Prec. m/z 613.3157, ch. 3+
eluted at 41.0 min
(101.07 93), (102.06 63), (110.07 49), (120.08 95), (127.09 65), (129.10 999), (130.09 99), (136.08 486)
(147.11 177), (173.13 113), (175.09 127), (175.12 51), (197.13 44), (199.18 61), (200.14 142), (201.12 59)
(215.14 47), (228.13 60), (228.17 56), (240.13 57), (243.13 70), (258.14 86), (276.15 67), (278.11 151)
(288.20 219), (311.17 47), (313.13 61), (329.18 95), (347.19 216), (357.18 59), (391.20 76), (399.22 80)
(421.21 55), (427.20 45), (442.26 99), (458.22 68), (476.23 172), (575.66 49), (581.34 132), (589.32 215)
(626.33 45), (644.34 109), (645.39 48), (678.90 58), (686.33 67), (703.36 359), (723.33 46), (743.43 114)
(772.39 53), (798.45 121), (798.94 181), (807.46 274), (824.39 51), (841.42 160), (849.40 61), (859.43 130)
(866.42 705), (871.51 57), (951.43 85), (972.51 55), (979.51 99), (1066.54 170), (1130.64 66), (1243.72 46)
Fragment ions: 147.11 y1; 276.15 y2; 347.19 y3; 476.23 y4; 589.32 y5; 703.36 y6; 866.42 y7; 979.51 y8; 1066.54 y9; 200.14 b2; 329.18 b3; 442.26 b4; 644.34 b5; 772.39 b6; 859.43 b7; 972.51 b8; 129.10 y1-H2O; 130.09 y1-NH3; 258.14 y2-H2O; 458.22 y4-H2O; 686.33 y6-NH3; 849.40 y7-NH3; 311.17 b3-H2O; 626.33 b5-H2O; 841.42 b7-H2O; 421.21 b7-H2O^2; 173.13 internal-SI-CO; 201.12 internal-SI; 215.14 internal-EL-CO; 228.13 internal-NL; 243.13 internal-EL; 278.11 internal-YN; 357.18 internal-NLE; 391.20 internal-IYN; 101.07 Q immonium; 102.06 E immonium; 136.08 Y immonium
What it could be:
- AKELW[+15.9949]QSIYNLEAEK [90%]
PTMs: oxidation on W5
Molecular formula: C83H128N20O27
Explained intensity: 71%
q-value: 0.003
Protein: Troponin T, cardiac muscle (TNNT2, P45379)
Residues: 243-257
Neutral mass: 1836.925 Da
Residues the ladder does not order: A1-K2

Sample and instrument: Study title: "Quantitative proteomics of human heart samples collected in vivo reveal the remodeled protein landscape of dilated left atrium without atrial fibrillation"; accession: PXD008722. Organism(s): Homo sapiens. Conditions of this sample: material: right atrium biopsy; clinical group: mitral valve regurgitation; fraction: 12. Protein cleavage by trypsin. Peptides were fragmented with HCD and the spectra were recorded on Q Exactive.